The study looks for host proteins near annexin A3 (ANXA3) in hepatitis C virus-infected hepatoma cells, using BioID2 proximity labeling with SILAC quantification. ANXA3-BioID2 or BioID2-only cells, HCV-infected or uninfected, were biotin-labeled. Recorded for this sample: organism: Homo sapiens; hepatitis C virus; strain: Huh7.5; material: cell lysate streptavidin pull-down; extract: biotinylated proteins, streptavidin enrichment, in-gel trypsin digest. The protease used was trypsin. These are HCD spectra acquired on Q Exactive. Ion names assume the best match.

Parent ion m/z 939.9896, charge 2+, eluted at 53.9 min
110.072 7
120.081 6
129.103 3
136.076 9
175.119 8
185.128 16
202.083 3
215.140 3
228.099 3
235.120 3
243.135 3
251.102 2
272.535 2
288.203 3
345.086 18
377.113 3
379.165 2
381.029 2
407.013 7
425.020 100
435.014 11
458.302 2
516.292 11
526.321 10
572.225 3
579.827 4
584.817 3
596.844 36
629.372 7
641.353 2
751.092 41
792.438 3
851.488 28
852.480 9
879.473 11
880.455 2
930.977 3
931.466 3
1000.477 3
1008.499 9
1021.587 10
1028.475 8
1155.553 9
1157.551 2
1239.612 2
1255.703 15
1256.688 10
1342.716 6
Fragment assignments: y1 185.128, y4 526.321, y5 641.353, y7 851.488, y9 1021.587, y10^2+ 579.827, y11 1255.703, y12 1342.716, b10 1028.475, b3-H2O 228.099, a10 1000.477, parent-H2O^2+ 930.977, parent-NH3^2+ 931.466, imm(H) 110.072, imm(Y) 136.076
Plausible peptides:
1) GTSYQSPHGIPIDLLDR[Label:13C(6)15N(4)], confident, 99%
PTMs: a heavy SILAC label on R17 | Molecular formula: C76[13C]6H129N19[15N]4O27 | Mass error: +7.2 ppm | Cleavages seen: 8 of 16 | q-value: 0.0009